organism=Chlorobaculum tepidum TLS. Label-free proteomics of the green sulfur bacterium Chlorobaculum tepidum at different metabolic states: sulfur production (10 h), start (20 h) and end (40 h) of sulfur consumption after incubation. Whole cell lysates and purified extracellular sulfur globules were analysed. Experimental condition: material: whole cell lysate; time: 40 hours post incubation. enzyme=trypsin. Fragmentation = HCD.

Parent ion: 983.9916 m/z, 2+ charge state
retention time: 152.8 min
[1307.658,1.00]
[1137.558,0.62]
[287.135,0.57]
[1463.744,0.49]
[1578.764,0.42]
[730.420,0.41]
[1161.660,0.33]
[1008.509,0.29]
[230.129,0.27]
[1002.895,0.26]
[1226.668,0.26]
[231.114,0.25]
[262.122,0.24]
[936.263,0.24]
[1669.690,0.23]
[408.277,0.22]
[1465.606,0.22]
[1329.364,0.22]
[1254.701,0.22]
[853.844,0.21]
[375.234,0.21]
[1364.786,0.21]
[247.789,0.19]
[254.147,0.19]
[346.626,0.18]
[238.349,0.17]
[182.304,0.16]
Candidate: QFLDGVGIEYDINQISR
Chance of being right: 90%
PTMs: none
Molecular formula: C87H135N23O29
Calculated monoisotopic mass: 1965.9796 Da
Precursor mass error: -5.6 ppm
Explained intensity: 41%
Bonds covered: 7 of 16
Protein match: Sulfite reductase, dissimilatory-type, alpha subunit (dsrA-1, Q8K5E9)
Protein positions: 389-405
Taxon: Chlorobaculum tepidum
Order not fixed by the main ion series: Q1-L3, G5-V6, G7-I8, Y10-D11, I12-Q14, I15-R17
Assignments:
| m/z | ion |
|---|---|
| 375.234 | y3 |
| 730.420 | y6 |
| 1008.509 | y8 |
| 1137.558 | y9 |
| 1307.658 | y11 |
| 1463.744 | y13 |
| 1578.764 | y14 |